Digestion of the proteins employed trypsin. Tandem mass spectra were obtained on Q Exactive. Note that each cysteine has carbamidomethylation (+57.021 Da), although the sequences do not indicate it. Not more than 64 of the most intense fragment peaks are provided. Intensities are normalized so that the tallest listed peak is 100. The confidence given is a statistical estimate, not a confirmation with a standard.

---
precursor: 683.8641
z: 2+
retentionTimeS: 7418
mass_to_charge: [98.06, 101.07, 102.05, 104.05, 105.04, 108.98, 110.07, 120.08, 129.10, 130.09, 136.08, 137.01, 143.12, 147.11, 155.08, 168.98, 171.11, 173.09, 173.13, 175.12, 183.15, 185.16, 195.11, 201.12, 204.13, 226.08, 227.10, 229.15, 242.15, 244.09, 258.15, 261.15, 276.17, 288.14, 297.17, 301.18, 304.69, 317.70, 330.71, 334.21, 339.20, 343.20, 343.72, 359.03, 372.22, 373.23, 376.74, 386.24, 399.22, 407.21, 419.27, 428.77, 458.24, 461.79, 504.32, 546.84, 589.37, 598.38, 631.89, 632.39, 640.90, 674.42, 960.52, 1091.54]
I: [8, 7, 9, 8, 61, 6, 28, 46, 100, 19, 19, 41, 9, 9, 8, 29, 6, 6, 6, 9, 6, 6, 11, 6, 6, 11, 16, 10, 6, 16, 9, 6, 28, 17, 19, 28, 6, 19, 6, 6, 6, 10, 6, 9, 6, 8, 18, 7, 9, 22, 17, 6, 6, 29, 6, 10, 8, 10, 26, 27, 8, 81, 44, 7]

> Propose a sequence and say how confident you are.
FKMPSFGLSAPGK
P(correct): 0.99

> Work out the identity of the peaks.
147.11 is y1+, 204.13 is y2+, 301.18 is y3+, 372.22 is y4+, 960.52 is y10+, 1091.54 is y11+, 276.17 is b2+, 407.21 is b3+, 129.10 is y1-H2O+, 130.09 is y1-NH3+, 104.05 is immonium M, 120.08 is immonium F

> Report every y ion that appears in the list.
y1, y2, y3, y4, y10 and y11.

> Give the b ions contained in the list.
b2 and b3.